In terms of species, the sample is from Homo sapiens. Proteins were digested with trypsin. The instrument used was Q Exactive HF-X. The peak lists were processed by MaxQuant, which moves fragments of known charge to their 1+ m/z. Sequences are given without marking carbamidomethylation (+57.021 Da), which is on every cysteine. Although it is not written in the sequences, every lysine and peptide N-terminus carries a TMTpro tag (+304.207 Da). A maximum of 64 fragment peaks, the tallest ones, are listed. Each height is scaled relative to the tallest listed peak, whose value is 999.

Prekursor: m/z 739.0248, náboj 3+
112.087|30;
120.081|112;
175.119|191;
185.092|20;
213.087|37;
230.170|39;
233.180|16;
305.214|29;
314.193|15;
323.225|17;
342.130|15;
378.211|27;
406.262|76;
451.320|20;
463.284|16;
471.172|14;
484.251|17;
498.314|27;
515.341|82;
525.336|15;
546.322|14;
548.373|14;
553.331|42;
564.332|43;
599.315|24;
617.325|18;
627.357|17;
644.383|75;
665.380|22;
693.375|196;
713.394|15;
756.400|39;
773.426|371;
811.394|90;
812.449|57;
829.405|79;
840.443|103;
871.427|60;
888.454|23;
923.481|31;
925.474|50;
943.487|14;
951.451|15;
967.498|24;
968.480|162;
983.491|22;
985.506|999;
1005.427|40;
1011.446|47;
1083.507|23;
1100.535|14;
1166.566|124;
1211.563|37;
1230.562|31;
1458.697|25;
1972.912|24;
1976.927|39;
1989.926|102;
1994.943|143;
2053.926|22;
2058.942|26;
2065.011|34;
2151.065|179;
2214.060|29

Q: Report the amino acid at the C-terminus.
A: Arginine, R.

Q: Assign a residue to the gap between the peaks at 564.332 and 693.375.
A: The gap comes to 129.043. The residue that fits is glutamate (E), residue mass 129.043.

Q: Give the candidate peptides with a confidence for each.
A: TGTEFM(+15.99)QDPDEEALRR [confident]

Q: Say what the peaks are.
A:
- 112.087: imm R-NH3
- 120.081: imm F
- 175.119: y1
- 185.092: int(DP-CO)
- 213.087: int(DP)
- 305.214: whole tag
- 314.193: y2-NH3
- 342.130: int(PDE)
- 378.211: y6-H2O++
- 406.262: b1
- 463.284: b2
- 471.172: int(PDEE)
- 484.251: y8-H2O++
- 498.314: y4-NH3
- 515.341: y4
- 546.322: b3-H2O
- 564.332: b3
- 627.357: y5-NH3
- 644.383: y5
- 665.380: a4
- 693.375: b4
- 756.400: y6-NH3
- 773.426: y6
- 812.449: a5
- 840.443: b5
- 871.427: y7-NH3
- 888.454: y7
- 923.481: b6-CH4SO
- 967.498: y8-H2O
- 968.480: y8-NH3
- 985.506: y8
- 1083.507: y9-NH3
- 1100.535: y9
- 1166.566: b8-CH4SO
- 1211.563: y10-NH3
- 1230.562: b8
- 1458.697: y12-CH4SO

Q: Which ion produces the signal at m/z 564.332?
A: m/z 564.332 is identified as b3, representing the first 3 residues (TGT), charge 1+.

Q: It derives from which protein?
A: LIM domain-binding protein 3 (LDB3, O75112), residues 282 to 297.

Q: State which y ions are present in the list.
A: y1, y4, y5, y6, y7, y8 and y9.

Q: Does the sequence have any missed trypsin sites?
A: No cut occurred after R15, so the count is 1.